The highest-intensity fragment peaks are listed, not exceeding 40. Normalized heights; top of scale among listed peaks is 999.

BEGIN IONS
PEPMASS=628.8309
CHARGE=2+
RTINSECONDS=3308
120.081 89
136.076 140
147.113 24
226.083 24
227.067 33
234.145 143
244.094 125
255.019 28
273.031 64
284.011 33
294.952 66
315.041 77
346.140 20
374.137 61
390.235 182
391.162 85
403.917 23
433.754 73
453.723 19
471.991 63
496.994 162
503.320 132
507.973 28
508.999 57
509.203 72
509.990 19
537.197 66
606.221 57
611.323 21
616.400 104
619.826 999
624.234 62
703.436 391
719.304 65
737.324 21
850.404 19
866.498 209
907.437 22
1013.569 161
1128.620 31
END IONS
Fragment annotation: y1 +K at 147.113, y2 +S at 234.145, y4 +GV at 390.235, y5 +L at 503.320, y6 +L at 616.400, y7 +S at 703.436, y8 +Y at 866.498, y8++ at 433.754, y9 +F at 1013.569, b2 +QD at 244.094, b3 +F at 391.162, b2-H2O at 226.083, b2-NH3 at 227.067, b3-NH3 at 374.137, b4-NH3 at 537.197, b5-NH3 at 624.234, b7-NH3 at 850.404, prec-H2O++ at 619.826, imm(F) at 120.081, imm(Y) at 136.076
Leading candidate: QDFYSLLGVSK (prob. 99%)
Formula: C58H89N13O18
Precursor error: +1.9 ppm
Bond coverage: 8 of 10
Organism: Homo sapiens
Neutral mass: 1255.647 Da
Order not shown by the fragments: Q1-D2, G8-V9

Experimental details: Sample source (organism): Homo sapiens. Fragmentation by HCD.